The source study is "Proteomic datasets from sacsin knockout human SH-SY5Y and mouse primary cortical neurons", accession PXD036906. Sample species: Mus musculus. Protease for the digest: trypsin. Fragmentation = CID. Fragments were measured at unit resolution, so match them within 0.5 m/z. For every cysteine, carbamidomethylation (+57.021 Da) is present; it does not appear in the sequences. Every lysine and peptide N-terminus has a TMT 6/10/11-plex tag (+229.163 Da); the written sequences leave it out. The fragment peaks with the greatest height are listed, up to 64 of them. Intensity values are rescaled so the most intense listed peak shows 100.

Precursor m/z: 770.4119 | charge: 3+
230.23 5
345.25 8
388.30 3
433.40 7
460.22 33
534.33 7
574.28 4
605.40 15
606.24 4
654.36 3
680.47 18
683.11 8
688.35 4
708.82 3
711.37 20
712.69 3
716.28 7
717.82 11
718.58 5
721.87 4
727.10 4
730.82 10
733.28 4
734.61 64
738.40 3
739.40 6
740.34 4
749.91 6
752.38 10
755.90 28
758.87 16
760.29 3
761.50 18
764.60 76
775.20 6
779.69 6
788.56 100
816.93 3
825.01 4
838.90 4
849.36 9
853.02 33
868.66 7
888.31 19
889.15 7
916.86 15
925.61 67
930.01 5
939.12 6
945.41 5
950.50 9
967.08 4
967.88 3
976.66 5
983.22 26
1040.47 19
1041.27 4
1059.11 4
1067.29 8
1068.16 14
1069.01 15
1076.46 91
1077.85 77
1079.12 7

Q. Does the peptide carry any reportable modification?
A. No modifications to list.

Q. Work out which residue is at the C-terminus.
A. Lysine, K.

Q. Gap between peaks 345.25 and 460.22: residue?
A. A gap of 114.97 fits aspartate (D), residue mass 115.03.

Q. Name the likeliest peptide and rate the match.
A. DDNSNLGGKTDEATGK (prob. 99%)

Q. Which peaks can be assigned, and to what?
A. {"b_1": 345.25, "y_2": 433.40, "b_2": 460.22, "y_3": 534.33, "b_3": 574.28, "y_4": 605.40, "y_4 13C": 606.24, "y_8^2": 654.36, "b_9^2": 680.47, "y_9^2": 683.11, "y_10^2": 711.37, "b_10^2": 730.82, "y_5": 734.61, "y_11-H2O^2": 758.87, "precursor-H2O^3": 764.60, "b_5": 775.20, "b_11^2": 788.56, "y_12^2": 825.01, "y_6": 849.36, "b_12^2": 853.02, "y_13^2": 868.66, "b_6 or b_13^2": 888.31, "y_14^2": 925.61, "b_14^2": 939.12, "b_7": 945.41, "y_7": 950.50, "y_15^2": 983.22}

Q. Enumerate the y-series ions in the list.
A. y2, y3, y4, y5, y6, y7, y8, y9, y10, y12, y13, y14 and y15.